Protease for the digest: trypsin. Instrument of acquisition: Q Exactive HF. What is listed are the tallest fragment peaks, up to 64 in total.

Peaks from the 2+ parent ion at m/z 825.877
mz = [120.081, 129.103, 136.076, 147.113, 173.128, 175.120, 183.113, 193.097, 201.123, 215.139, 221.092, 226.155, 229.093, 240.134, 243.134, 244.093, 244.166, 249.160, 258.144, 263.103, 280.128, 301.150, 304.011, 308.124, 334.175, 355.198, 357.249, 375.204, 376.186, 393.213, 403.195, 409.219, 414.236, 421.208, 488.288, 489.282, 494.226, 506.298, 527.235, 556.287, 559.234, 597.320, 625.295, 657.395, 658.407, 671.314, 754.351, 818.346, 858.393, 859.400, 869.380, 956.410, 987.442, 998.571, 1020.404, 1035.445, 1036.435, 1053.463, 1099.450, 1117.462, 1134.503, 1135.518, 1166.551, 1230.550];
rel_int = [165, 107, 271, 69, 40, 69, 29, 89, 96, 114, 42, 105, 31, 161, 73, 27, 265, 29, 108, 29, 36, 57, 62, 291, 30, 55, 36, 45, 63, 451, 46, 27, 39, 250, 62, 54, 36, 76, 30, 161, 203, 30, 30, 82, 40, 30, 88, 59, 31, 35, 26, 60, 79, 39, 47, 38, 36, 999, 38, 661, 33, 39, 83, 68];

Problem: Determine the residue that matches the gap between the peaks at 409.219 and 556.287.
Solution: Observed difference: 147.068. Matching residue: phenylalanine (F). Residue mass: 147.068.

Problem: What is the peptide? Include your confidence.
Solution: LSGYIPSDM(+15.99)DFSFR, secure, 99%

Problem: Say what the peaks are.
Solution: 175.120 = y1, 409.219 = y3, 556.287 = y4, 671.314 = y5, 818.346 = y6, 1020.404 = y8, 1117.462 = y9, 559.234 = y9++, 1230.550 = y10, 201.123 = b2, 258.144 = b3, 421.208 = b4, 754.351 = y6-CH4SO, 869.380 = y7-CH4SO, 956.410 = y8-CH4SO, 1053.463 = y9-CH4SO, 1099.450 = y9-H2O, 527.235 = y9-CH4SO++, 1166.551 = y10-CH4SO, 183.113 = b2-H2O, 240.134 = b3-H2O, 403.195 = b4-H2O, 173.128 = a2, 393.213 = a4, 308.124 = int(SGY), 334.175 = int(GYI), 120.081 = immonium F, 136.076 = immonium Y

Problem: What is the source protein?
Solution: Methyltransferase (HCCG_01406, A0ABN0BB66), residues 167 to 180 (not unique: other genes encoding it, 1).